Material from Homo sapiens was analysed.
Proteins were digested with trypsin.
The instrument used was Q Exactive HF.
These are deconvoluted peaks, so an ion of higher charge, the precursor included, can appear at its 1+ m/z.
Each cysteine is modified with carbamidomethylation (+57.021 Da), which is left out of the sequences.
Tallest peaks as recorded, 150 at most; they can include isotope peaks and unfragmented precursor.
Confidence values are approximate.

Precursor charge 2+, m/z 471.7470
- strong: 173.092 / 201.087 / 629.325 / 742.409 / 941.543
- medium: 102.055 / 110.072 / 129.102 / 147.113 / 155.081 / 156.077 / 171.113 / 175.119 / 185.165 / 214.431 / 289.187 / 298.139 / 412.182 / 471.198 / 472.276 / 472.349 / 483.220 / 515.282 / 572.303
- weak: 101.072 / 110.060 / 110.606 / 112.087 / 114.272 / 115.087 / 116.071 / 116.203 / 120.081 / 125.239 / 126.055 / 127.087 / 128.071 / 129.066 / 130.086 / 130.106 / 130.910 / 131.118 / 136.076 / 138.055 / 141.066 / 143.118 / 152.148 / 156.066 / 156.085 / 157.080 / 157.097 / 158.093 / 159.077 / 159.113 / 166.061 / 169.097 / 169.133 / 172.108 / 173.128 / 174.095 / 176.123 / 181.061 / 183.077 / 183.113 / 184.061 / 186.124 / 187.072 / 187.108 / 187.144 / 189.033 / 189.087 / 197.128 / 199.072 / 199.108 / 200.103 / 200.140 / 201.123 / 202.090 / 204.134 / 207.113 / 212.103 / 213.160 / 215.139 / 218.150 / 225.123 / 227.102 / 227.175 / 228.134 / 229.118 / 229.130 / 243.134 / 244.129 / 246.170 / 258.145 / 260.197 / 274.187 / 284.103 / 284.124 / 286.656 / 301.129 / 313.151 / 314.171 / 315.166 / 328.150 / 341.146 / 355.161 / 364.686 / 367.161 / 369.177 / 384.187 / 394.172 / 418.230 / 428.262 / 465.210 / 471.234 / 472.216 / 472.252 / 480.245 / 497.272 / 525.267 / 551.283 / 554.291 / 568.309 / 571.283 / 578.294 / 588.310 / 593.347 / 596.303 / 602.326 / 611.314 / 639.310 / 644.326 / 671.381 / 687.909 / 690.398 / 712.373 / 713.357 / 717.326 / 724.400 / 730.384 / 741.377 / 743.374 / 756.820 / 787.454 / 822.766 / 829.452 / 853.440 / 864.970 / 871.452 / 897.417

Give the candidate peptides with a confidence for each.
AQ(deam)LGGPEAAK, 0.99

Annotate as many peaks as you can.
147.113 y_1 | 218.150 y_2 | 289.187 y_3 | 418.230 y_4 | 515.282 y_5 | 258.145 y_5^2 | 572.303 y_6 | 286.656 y_6^2 | 629.325 y_7 | 315.166 y_7^2 | 742.409 y_8 | 871.452 y_9 | 201.087 b_2 | 314.171 b_3 | 525.267 b_6 | 129.102 y_1-H2O | 130.086 y_1-NH3 | 200.140 y_2-H2O | 201.123 y_2-NH3 | 497.272 y_5-H2O | 554.291 y_6-H2O | 611.314 y_7-H2O | 724.400 y_8-H2O | 853.440 y_9-H2O | 183.077 b_2-H2O | 184.061 b_2-NH3 | 173.092 a_2 | 127.087 internal-GP-CO | 143.118 internal-LG-CO | 155.081 internal-GP | 171.113 internal-LG | 199.108 internal-PE-CO | 212.103 internal-GGP | 215.139 internal-Q(deam)L-CO | 227.102 internal-PE | 228.134 internal-LGG | 243.134 internal-Q(deam)L | 284.124 internal-GPE | 298.139 internal-PEA | 341.146 internal-GGPE | 355.161 internal-GPEA | 369.177 internal-PEAA | 102.055 immonium E | 130.106 y_1-H2O M+1 | 156.085 internal-GP M+1 | 174.095 a_2 M+1 | 202.090 b_2 M+1

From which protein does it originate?
Heat shock protein beta-1 (HSPB1, P04792), residues 189 to 198.

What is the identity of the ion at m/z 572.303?
Peak m/z 572.303 -> y_6: the last 6 residues (GPEAAK), charge 1+.

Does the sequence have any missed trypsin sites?
No.

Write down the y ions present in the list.
y1, y2, y3, y4, y5, y6, y7, y8 and y9.